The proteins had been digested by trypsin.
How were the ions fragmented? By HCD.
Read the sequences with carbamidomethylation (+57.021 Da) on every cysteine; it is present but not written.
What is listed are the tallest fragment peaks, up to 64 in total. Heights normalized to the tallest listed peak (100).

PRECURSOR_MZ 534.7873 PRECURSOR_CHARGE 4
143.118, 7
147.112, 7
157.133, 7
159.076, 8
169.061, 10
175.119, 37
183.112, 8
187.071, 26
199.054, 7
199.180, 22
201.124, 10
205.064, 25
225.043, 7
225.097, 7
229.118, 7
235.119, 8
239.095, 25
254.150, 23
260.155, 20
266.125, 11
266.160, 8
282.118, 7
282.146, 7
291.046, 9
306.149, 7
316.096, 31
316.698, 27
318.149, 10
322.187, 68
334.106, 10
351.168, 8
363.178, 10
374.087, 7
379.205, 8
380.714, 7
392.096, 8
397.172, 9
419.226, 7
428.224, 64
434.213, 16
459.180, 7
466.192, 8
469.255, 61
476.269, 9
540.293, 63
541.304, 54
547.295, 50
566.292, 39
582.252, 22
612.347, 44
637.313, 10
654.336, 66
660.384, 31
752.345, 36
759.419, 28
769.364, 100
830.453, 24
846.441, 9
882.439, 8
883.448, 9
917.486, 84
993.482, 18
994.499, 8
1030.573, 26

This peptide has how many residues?
20 residues in total.

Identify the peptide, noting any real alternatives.
1. APHQLIEGM[Oxidation]IISAFAIGSHK (0.99)

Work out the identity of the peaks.
147.112: y1
428.224: y4
541.304: y5
612.347: y6
759.419: y7
830.453: y8
917.486: y9
1030.573: y10
434.213: b4
547.295: b5
660.384: b6
846.441: b8
993.482: b9
266.160: y2-H2O
322.187: b6-NH3++
282.118: GSH internal
316.096: EGM[Oxidation]-H2O internal
318.149: GM[Oxidation]I internal
334.106: EGM[Oxidation] internal
363.178: PHQ internal
419.226: ISAF internal
Further peaks fit a co-eluting peptide: EGLDNAFFR [z=2] - y1 175.119, b2 187.071, y3 469.255, y4 540.293, y5 654.336, y6 769.364